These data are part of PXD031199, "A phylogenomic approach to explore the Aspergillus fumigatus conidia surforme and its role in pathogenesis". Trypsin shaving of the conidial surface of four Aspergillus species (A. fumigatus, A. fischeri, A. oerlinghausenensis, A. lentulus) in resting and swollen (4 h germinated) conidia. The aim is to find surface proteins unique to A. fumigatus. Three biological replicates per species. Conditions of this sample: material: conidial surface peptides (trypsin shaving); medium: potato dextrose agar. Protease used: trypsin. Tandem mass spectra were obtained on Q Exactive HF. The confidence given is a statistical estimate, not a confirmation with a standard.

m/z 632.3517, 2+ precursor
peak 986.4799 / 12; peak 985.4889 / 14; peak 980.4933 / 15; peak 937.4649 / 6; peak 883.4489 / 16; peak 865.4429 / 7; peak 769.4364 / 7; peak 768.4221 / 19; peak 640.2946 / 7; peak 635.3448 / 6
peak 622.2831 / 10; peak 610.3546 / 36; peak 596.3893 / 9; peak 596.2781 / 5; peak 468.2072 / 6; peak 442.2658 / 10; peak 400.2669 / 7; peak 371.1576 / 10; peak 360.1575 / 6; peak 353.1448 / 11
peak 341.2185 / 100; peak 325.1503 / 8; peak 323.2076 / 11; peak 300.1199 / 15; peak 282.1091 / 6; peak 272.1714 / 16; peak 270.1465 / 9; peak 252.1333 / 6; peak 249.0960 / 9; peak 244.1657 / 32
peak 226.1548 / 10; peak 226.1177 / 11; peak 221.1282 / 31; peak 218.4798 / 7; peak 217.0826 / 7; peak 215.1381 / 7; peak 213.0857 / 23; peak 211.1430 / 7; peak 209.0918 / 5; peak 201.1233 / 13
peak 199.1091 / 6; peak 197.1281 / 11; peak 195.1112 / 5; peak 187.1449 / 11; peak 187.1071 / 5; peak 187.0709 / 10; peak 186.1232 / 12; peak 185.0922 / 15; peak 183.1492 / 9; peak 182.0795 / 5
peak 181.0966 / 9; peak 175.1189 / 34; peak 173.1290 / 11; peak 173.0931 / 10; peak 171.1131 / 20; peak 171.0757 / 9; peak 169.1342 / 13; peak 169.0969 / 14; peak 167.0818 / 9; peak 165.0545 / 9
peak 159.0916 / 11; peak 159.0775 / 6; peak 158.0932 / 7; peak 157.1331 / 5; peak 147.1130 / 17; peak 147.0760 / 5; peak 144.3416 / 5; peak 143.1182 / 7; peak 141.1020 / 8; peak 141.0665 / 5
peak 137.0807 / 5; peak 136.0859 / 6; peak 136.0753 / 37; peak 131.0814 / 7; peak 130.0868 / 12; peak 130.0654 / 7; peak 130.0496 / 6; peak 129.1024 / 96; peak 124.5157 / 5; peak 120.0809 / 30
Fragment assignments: 147.1130 y1, 244.1657 y2, 341.2185 y3, 442.2658 y4, 610.3546 y6, 768.4221 y8, 883.4489 y9, 171.1131 b2, 129.1024 y1-18, 130.0868 y1-17, 226.1548 y2-18, 323.2076 y3-18, 865.4429 y9-18, 143.1182 a2, 252.1333 int(PAT-18), 270.1465 int(PAT), 282.1091 int(PDS-18), 300.1199 int(PDS), 371.1576 int(PDSA), 468.2072 int(PDSAP)
First choice: LGLPDSAPATPPK (possible); or IGLPDSAPATPPK (possible)
The sequence fits with Ile and with Leu.